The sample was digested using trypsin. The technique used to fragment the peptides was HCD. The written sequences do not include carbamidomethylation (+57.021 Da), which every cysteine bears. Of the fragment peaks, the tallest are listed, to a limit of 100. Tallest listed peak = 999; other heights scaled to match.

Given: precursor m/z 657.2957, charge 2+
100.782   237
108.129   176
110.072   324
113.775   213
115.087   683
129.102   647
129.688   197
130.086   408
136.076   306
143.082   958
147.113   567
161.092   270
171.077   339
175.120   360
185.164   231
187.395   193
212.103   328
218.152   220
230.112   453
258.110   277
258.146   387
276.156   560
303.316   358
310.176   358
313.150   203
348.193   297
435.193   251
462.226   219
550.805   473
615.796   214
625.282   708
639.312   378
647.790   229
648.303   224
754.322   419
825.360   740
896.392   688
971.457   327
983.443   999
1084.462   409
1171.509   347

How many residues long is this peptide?
13 residues.

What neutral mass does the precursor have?
Multiplying (m/z − 1.00728) by 2 gives a neutral mass of 1312.577 Da.

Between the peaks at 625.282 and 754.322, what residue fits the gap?
The observed gap, 129.040, agrees with the residue mass of glutamate (E), 129.043.

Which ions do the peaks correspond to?
147.113 is y1 +K; 276.156 is y2 +E; 462.226 is y4 +AD; 625.282 is y5 +Y; 754.322 is y6 +E; 825.360 is y7 +A; 896.392 is y8 +A; 983.443 is y9 +S; 1084.462 is y10 +T; 1171.509 is y11 +S; 143.082 is b2 +AA; 230.112 is b3 +S; 129.102 is y1-18; 130.086 is y1-17; 258.146 is y2-18; 212.103 is b3-18; 313.150 is b4-18; 115.087 is a2; 648.303 is prec-18^2; 136.076 is imm(Y)

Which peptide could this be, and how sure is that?
AASTSAAEYADEK
Confidence in the match: 0.99

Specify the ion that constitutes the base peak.
The peak at m/z 983.443 comes from y9, that is, the last 9 residues (SAAEYADEK), charge 1+.

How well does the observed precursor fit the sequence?
The theoretical m/z is 657.2964, which gives an error of -1.1 ppm.